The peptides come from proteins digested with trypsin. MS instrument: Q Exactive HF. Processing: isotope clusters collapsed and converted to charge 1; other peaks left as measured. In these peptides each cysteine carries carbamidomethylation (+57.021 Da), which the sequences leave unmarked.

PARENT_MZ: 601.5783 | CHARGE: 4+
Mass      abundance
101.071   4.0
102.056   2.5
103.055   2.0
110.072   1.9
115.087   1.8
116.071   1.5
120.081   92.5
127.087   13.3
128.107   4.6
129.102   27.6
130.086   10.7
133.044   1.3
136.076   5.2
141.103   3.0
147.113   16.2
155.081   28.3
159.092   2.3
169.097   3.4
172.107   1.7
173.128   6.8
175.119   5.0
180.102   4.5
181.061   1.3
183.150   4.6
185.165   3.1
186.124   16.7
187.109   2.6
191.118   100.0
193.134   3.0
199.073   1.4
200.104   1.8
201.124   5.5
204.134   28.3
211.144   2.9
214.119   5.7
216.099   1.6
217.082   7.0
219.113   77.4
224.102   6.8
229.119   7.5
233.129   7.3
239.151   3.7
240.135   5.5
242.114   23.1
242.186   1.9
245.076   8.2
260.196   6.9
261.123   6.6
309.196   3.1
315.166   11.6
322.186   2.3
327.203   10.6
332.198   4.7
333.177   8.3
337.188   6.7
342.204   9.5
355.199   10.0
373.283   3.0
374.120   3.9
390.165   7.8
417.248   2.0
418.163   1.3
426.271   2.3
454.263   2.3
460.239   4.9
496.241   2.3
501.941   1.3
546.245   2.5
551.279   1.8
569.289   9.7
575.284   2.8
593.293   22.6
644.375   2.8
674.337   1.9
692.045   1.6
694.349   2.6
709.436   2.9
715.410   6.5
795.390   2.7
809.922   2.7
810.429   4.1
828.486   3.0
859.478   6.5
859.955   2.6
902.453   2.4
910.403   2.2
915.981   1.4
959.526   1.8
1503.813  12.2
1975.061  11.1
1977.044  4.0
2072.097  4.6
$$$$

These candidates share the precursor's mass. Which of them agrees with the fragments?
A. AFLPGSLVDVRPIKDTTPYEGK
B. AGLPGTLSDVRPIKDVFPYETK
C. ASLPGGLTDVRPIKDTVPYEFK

A, sequence AFLPGSLVDVRPIKDTTPYEGK. The b and y ion matches total 16 for A, 1 for B and 1 for C.

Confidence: 99%
Ion assignments: immonium E 102.056 | immonium F 120.081 | int(PG-CO) 127.087 | y1-H2O 129.102 | y1-NH3 130.086 | immonium Y 136.076 | y1 147.113 | int(PG) 155.081 | int(SL-CO) 173.128 | int(LP-CO) 183.150 | y2-H2O 186.124 | y2-NH3 187.109 | a2 191.118 | int(DT-H2O) 199.073 | int(SL) 201.124 | y2 204.134 | int(LP) 211.144 | int(DT) 217.082 | b2 219.113 | int(PGS-H2O) 224.102 | int(PY-CO) 233.129 | int(PGS) 242.114 | int(IK) 242.186 | int(PY) 261.123 | y3-H2O 315.166 | b3 332.198 | y3 333.177 | int(LPGS) 355.199 | int(PYE) 390.165 | int(PIKD) 454.263 | y4 496.241 | y13+++ 501.941 | int(PGSLVD) 569.289 | y5-H2O 575.284 | y5 593.293 | y6 694.349 | y7 795.390 | y14++ 809.922 | y14++ M+1 810.429 | y8 910.403 | y17++ 959.526 | y13 1503.813 | y18 1975.061 | y19 2072.097